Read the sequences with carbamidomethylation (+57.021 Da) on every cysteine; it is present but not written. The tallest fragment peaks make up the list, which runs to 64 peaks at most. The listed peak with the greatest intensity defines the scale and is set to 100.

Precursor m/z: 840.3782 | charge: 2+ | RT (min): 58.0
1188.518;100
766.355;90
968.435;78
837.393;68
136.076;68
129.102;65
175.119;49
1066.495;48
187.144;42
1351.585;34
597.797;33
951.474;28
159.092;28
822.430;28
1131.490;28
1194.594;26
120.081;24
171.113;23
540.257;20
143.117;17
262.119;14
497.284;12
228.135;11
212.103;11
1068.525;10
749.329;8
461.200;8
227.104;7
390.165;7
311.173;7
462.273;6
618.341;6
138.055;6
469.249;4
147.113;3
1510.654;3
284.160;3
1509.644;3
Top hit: VAGTYGYMAPEYAMR
Assignment confidence: near certain, 99%
Modifications: none
Calculated mass: 1678.7483 Da
Error: -3.9 ppm
Bonds covered: 10 of 14
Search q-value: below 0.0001
Annotation: 175.12: y1, 540.26: y4, 766.36: y6, 837.39: y7, 968.44: y8, 1131.49: y9, 1188.52: y10, 1351.59: y11, 1509.64: y13, 171.11: b2, 228.14: b3, 749.33: y6-17, 311.17: b4-18, 143.12: a2, 227.10: internal PE, 390.17: internal PEY, 461.20: internal APEY, 136.08: Y immonium, 1510.65: y13 iso1

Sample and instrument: Organism of origin: Arabidopsis thaliana. Conditions of this sample: strain: Col-0; material: roots; treatment: naphthyl acetic acid; dose: 5 µM; time: 3 days after treatment (17 days growth); medium: 0.3x Murashige and Skoog, 1% sucrose, liquid; extract: anti-GFP co-immunoprecipitation of crosslinked microsomes. Enzymatic digestion was performed using trypsin. Data were collected on Q Exactive.